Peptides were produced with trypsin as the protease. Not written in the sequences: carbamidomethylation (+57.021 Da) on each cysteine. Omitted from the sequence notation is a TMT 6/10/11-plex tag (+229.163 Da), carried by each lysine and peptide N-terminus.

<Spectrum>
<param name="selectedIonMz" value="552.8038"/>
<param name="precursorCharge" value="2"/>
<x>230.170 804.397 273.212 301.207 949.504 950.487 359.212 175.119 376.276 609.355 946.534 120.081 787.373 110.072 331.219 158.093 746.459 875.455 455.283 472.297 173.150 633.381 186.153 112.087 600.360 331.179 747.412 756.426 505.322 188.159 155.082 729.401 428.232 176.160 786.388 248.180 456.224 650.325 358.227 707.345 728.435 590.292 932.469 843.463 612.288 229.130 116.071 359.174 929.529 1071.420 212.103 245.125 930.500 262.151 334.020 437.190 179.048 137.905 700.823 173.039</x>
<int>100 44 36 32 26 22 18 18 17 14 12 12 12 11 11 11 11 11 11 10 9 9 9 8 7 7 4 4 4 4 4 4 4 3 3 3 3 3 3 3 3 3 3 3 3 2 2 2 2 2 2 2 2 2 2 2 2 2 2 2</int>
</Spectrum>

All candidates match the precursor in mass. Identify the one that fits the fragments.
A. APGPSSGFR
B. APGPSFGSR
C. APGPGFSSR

Answer C: APGPGFSSR. Matched b and y ions: 7 for A, 9 for B and 11 for C.

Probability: 99%
What each peak is: {"imm(R-NH3)": 112.09, "imm(F)": 120.08, "y1-NH3": 158.09, "y1": 175.12, "int(GPG)": 212.10, "whole tag": 230.17, "y2-NH3": 245.13, "y2": 262.15, "a1": 273.21, "b1": 301.21, "int(GPGF)": 359.17, "b3": 455.28, "int(PGPGF)": 456.22, "b5": 609.36, "y6": 650.33, "y7": 707.35, "b6": 756.43, "y8-H2O": 786.39, "y8-NH3": 787.37, "y8": 804.40, "b7": 843.46, "b8": 930.50}